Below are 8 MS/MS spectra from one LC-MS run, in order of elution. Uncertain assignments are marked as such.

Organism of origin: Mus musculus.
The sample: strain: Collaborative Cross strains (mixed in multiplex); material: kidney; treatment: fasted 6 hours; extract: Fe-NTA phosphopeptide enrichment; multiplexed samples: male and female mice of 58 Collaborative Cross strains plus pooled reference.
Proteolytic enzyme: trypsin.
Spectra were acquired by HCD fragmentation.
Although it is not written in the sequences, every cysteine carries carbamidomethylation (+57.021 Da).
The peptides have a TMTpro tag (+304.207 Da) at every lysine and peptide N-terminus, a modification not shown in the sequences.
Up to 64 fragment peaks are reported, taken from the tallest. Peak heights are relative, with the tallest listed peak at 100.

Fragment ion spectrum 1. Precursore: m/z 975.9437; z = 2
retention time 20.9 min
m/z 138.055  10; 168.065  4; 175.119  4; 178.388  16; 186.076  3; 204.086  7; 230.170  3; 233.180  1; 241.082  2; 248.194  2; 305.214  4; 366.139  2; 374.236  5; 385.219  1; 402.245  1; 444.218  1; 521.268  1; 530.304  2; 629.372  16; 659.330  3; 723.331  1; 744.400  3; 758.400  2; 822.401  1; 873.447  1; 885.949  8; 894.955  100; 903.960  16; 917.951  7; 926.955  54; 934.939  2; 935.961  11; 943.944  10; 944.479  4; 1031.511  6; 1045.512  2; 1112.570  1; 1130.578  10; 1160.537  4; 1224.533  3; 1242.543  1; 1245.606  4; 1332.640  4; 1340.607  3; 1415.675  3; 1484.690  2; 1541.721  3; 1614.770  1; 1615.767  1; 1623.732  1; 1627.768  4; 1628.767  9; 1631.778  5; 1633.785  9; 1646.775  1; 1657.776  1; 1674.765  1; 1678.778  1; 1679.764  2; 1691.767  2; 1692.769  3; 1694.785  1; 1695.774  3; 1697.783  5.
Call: S[+79.9663]M[+15.9949]SDVSAEDVQNLR 0.98
Source protein: LIM domain only 7 (Lmo7, A0AAQ4VMW3)
Residues: 652-665
Residues whose order the peaks leave open: S1-M2, N12-L13
Peak identities: y1 = 175.12 | intact tag = 305.21 | y3-NH3 = 385.22 | y3 = 402.25 | a1 = 444.22 | b2-H3PO4 = 521.27 | y4 = 530.30 | y5 = 629.37 | b4-H3PO4 = 723.33 | y6 = 744.40 | b5-H3PO4 = 822.40 | y7 = 873.45 | p-H3PO4^2 = 926.96 | p-CH4SO^2 = 943.94 | y8 = 944.48 | y9 = 1031.51 | y10-H2O = 1112.57 | y10 = 1130.58 | b9-H3PO4 = 1224.53 | y11 = 1245.61 | y12 = 1332.64 | y13-CH4SO = 1415.68 | b13-H3PO4 = 1678.78 | b13-H3PO4 isotope = 1679.76

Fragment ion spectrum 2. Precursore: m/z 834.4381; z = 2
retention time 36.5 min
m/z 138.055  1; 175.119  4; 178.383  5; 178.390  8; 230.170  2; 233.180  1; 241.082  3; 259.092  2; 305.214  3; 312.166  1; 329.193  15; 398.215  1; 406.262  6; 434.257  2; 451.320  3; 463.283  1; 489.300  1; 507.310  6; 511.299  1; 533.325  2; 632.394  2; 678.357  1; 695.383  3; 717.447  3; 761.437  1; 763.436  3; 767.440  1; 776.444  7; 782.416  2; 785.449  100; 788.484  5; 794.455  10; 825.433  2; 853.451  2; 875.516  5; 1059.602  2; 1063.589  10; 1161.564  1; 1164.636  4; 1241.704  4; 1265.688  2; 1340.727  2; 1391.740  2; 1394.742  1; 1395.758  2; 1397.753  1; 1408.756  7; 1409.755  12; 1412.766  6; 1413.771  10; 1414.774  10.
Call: TTPLASPSLS[+79.9663]PGR 0.99
Source protein: Protein ELYS (Ahctf1, Q8CJF7)
Residues: 1209-1221
Residues whose order the peaks leave open: P3-L4, P7-S8, L9-S10, P11-G12
Peak identities: y1 = 175.12 | intact tag = 305.21 | y3-NH3 = 312.17 | y3 = 329.19 | y4-H3PO4 = 398.22 | b1 = 406.26 | b2-H2O = 489.30 | b2 = 507.31 | y5-H3PO4 = 511.30 | y7-H3PO4 = 695.38 | b4 = 717.45 | y8-H3PO4 = 782.42 | p-H3PO4^2 = 785.45 | b5 = 788.48 | p-H2O^2 = 825.43 | y9-H3PO4 = 853.45 | b6 = 875.52 | b8 = 1059.60 | y11-H3PO4 = 1063.59 | y11 = 1161.56 | y12-H3PO4 = 1164.64 | b10-H3PO4 = 1241.70

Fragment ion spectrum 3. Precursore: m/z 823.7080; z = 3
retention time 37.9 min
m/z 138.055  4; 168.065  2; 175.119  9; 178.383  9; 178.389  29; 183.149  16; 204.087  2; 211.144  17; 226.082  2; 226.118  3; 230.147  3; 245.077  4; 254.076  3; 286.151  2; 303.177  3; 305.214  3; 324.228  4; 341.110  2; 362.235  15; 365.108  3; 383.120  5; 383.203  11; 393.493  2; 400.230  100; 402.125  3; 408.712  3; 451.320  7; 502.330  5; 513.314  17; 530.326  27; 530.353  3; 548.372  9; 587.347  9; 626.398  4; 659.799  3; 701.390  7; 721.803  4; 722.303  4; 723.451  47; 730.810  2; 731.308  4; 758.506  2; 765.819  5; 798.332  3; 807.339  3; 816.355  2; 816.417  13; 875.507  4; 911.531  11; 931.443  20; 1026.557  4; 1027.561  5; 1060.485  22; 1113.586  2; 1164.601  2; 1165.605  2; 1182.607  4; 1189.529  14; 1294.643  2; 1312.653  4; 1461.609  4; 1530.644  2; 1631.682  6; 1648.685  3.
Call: GPAGNDDEES[+79.9663]SDSTPLLPGAR 0.70; GPAGNDDEESS[+79.9663]DSTPLLPGAR 0.30
The site of the modification is ambiguous.
Source protein: Sialin (Slc17a5, Q8BN82)
Residues: 7-27
Peak identities for the leading candidate: y1 = 175.12 | int. PL-CO = 183.15 | int. PL = 211.14 | int. PAG = 226.12 | int. DE = 245.08 | y3-NH3 = 286.15 | y3 = 303.18 | intact tag = 305.21 | int. PLL = 324.23 | b1 = 362.24 | y4-NH3 = 383.20 | y4 = 400.23 | int. GNDD = 402.13 | a3 = 502.33 | y5 = 513.31 | b3 = 530.33 | b4 = 587.35 | y6 = 626.40 | b5 = 701.39 | y7 = 723.45 | b6 = 816.42 | y9 = 911.53 | b7 = 931.44 | y10 = 1026.56 | y10 isotope = 1027.56 | b8 = 1060.49 | y11 = 1113.59 | y12-H3PO4 = 1182.61 | b9 = 1189.53 | b14-H3PO4 = 1648.69

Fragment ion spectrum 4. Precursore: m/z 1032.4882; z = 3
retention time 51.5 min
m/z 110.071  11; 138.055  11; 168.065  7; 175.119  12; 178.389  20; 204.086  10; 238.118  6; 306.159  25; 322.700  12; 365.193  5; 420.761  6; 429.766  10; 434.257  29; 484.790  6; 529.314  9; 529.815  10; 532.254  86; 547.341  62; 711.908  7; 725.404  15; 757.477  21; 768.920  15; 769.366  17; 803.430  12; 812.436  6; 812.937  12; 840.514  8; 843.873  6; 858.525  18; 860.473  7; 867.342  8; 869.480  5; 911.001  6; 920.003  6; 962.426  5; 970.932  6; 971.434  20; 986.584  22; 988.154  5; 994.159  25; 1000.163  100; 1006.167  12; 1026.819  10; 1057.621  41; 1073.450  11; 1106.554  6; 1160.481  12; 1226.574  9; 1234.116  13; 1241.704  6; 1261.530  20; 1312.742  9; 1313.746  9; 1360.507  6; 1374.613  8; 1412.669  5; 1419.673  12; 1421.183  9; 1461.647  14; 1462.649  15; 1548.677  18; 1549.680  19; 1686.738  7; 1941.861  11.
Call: ELPLTQAPSAHSSITSGSCPGT[+79.9663]PEMR 0.99
Source protein: Protein TANC2 (Tanc2, A2A690)
Residues: 413-438
Residues whose order the peaks leave open: P3-L4, P8-S9, I14-C19, P20-T22, P23-E24
Peak identities: Imm-H = 110.07 | y1 = 175.12 | y2 = 306.16 | b1 = 434.26 | y4 = 532.25 | b2 = 547.34 | b11^2 = 725.40 | b4 = 757.48 | b12^2 = 768.92 | y7-H3PO4 = 769.37 | b13-H2O^2 = 803.43 | b13^2 = 812.44 | b13^2 isotope = 812.94 | b5-H2O = 840.51 | b5 = 858.53 | b14-NH3^2 = 860.47 | y7 = 867.34 | y19-H3PO4^2 = 970.93 | b6 = 986.58 | p-NH3^3 = 1026.82 | b7 = 1057.62 | y10-H3PO4 = 1073.45 | b19-NH3^2 = 1106.55 | y11-H3PO4 = 1160.48 | b9 = 1241.70 | y12-H3PO4 = 1261.53 | b10 = 1312.74 | b10 isotope = 1313.75 | y13-H3PO4 = 1374.61 | y14-H3PO4 = 1461.65 | y14-H3PO4 isotope = 1462.65 | y15-H3PO4 = 1548.68 | y15-H3PO4 isotope = 1549.68

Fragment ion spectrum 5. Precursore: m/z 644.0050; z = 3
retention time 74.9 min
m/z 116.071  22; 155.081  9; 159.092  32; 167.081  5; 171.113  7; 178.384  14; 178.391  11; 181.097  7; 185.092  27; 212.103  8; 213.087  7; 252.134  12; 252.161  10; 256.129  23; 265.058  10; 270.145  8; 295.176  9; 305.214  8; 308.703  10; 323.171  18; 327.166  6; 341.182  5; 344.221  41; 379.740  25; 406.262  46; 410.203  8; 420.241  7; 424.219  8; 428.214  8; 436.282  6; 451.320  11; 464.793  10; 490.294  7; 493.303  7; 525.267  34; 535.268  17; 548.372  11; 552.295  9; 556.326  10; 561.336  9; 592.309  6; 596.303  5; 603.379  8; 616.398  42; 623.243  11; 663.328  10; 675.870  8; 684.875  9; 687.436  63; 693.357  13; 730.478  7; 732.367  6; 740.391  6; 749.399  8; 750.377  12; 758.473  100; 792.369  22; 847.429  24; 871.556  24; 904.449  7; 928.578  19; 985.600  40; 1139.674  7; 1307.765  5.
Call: TPLAALGGPGPAPTAAS[+79.9663]P 0.98
Source protein: Castor zinc finger 1 (Casz1, B1AS46)
Residues: 1745-1762
Residues whose order the peaks leave open: P2-L3, P9-G10, P11-A12, P13-S17
Peak identities: y1 = 116.07 | int. GP = 155.08 | int. LG = 171.11 | y2-H3PO4 = 185.09 | int. GGP = 212.10 | int. PGP = 252.13 | y3-H3PO4 = 256.13 | y2-H2O = 265.06 | int. APT = 270.15 | intact tag = 305.21 | int. PGPA = 323.17 | y4-H3PO4 = 327.17 | int. APTA = 341.18 | b1 = 406.26 | y5-H3PO4 = 428.21 | y6-H3PO4 = 525.27 | y7-H3PO4 = 596.30 | b3 = 616.40 | y6 = 623.24 | b4 = 687.44 | y8-H3PO4 = 693.36 | a5 = 730.48 | y9-H3PO4 = 750.38 | b5 = 758.47 | y10-H3PO4 = 847.43 | b6 = 871.56 | y11-H3PO4 = 904.45 | b7 = 928.58 | b8 = 985.60 | b10 = 1139.67 | b12 = 1307.77

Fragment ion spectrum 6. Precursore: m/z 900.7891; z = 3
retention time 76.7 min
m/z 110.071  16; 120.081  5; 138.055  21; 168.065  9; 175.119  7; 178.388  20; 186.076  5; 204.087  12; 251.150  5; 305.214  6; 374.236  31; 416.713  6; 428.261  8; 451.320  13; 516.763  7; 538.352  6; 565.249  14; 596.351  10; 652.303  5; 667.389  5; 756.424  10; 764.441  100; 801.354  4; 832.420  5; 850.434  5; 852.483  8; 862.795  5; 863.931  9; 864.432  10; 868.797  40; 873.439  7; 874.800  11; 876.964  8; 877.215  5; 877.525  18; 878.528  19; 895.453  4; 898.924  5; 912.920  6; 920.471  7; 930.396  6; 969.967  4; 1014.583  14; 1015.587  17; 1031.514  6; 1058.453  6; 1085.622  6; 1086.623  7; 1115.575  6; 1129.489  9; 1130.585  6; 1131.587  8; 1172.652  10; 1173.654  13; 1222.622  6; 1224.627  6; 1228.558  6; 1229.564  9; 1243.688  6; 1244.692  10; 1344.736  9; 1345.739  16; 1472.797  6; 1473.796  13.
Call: S[+79.9663]PTMEQAVQTASAHLPAPAPVGR 0.98
Source protein: Protein LSM14 homolog A (Lsm14a, Q8K2F8)
Residues: 192-214
Residues whose order the peaks leave open: S1-M4, P18-A19, P20-G22
Peak identities: Imm-H = 110.07 | y1 = 175.12 | intact tag = 305.21 | y4 = 428.26 | y6 = 596.35 | b3-H2O = 652.30 | y7 = 667.39 | y8 = 764.44 | b4 = 801.35 | b5-H3PO4 = 832.42 | y9 = 877.53 | y9 isotope = 878.53 | b5 = 930.40 | y10 = 1014.58 | y10 isotope = 1015.59 | b7-H3PO4 = 1031.51 | b6 = 1058.45 | y11 = 1085.62 | y11 isotope = 1086.62 | b7 = 1129.49 | b8-H3PO4 = 1130.59 | b8-H3PO4 isotope = 1131.59 | y12 = 1172.65 | y12 isotope = 1173.65 | b8 = 1228.56 | b8 isotope = 1229.56 | y13 = 1243.69 | y14 = 1344.74 | y15 = 1472.80

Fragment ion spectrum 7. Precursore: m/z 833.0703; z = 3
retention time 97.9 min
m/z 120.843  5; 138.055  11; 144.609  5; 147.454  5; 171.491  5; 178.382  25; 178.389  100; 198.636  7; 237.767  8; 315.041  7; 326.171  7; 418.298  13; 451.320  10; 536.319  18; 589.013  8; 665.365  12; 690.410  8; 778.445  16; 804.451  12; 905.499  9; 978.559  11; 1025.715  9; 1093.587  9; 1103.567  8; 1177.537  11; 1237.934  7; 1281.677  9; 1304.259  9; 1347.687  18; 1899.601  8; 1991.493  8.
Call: LSGQNTM[+15.9949]GS[+79.9663]QDSLLEITFR 0.95
Source protein: Carboxyl-terminal PDZ ligand of neuronal nitric oxide synthase protein (Nos1ap, Q9D3A8)
Residues: 359-377
Residues whose order the peaks leave open: S2-Q4, M7-Q10, S12-L13, I16-R19
Peak identities: b1 = 418.30 | y4 = 536.32 | y5 = 665.37 | b4 = 690.41 | y6 = 778.45 | b5 = 804.45 | b6 = 905.50 | y8 = 978.56 | y9 = 1093.59 | y12-H3PO4 = 1347.69

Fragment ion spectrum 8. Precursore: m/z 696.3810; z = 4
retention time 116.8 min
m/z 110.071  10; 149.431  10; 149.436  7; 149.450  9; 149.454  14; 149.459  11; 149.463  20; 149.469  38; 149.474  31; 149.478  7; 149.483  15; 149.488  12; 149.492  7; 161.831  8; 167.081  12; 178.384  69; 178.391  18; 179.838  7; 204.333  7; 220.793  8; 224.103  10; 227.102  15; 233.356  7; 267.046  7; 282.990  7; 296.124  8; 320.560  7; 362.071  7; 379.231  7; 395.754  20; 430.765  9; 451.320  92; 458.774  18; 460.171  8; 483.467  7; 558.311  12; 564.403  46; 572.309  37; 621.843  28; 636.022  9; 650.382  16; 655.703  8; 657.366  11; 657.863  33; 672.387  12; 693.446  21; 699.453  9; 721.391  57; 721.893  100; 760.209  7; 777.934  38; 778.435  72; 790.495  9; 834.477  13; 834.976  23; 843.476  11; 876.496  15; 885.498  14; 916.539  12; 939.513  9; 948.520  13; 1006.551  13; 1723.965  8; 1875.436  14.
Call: TPFQVEHVAQLLTGS[+79.9663]PELK 0.98
Source protein: m7GpppX diphosphatase (Dcps, Q9DAR7)
Residues: 86-104
Residues whose order the peaks leave open: T1-F3, V5-E6, T13-S15
Peak identities: Imm-H = 110.07 | int. PE = 227.10 | y4^2 = 395.75 | y1 = 451.32 | y6-H3PO4^2 = 458.77 | y2 = 564.40 | b7^2 = 572.31 | b8^2 = 621.84 | b3 = 650.38 | b9^2 = 657.37 | y3 = 693.45 | b10^2 = 721.39 | b10^2 isotope = 721.89 | b11^2 = 777.93 | b4 = 778.44 | y4 = 790.50 | b12^2 = 834.48 | b12^2 isotope = 834.98 | y6-H3PO4 = 916.54 | b6 = 1006.55